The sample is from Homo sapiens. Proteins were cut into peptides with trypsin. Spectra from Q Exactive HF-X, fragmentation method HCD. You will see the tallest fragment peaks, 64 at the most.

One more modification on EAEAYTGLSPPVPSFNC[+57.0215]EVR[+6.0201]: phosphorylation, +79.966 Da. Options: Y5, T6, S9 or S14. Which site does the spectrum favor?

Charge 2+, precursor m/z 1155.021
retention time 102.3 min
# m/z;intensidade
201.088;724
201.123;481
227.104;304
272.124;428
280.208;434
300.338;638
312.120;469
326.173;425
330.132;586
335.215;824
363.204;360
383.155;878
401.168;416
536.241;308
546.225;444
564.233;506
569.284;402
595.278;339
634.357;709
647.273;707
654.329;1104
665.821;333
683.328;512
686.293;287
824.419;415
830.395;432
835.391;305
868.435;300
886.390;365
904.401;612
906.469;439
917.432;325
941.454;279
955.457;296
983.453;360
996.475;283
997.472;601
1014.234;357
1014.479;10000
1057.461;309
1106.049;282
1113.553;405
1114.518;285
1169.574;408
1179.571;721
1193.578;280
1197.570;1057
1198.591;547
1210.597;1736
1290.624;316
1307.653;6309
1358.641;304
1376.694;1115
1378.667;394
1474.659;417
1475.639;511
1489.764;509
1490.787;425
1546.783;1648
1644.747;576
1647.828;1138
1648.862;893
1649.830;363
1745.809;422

The site that agrees with b8 at 835.391, y12 at 1474.659 and y14 at 1644.747 is S9 and not T6. Ion evidence (b5 at 564.233, y14 at 1644.747 and y15 at 1745.809) fits S9, not Y5. y8 at 1014.479, y10 at 1210.597 and y11 at 1307.653: consistent with S9, not with S14. Assigned site S9: EAEAYTGLS[+79.9663]PPVPSFNC[+57.0215]EVR[+6.0201].

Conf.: 99%
Marked peaks:
  201.09 b2
  272.12 int AEA
  280.21 y2
  312.12 b3-H2O
  330.13 b3
  383.16 b4-H2O
  401.17 b4
  536.24 a5
  546.23 b5-H2O
  564.23 b5
  569.28 y4
  647.27 b6-H2O
  654.33 y11++
  683.33 y5
  824.42 y15-H3PO4++
  830.40 y6
  835.39 b8
  904.40 b9-H3PO4
  917.43 y7
  996.48 y8-H2O
  1014.48 y8
  1106.05 precursor-H3PO4++
  1113.55 y9
  1193.58 y10-NH3
  1197.57 b12-H3PO4
  1210.60 y10
  1290.62 y11-NH3
  1307.65 y11
  1376.69 y12-H3PO4
  1474.66 y12
  1489.76 y13-H3PO4
  1546.78 y14-H3PO4
  1644.75 y14
  1647.83 y15-H3PO4
  1745.81 y15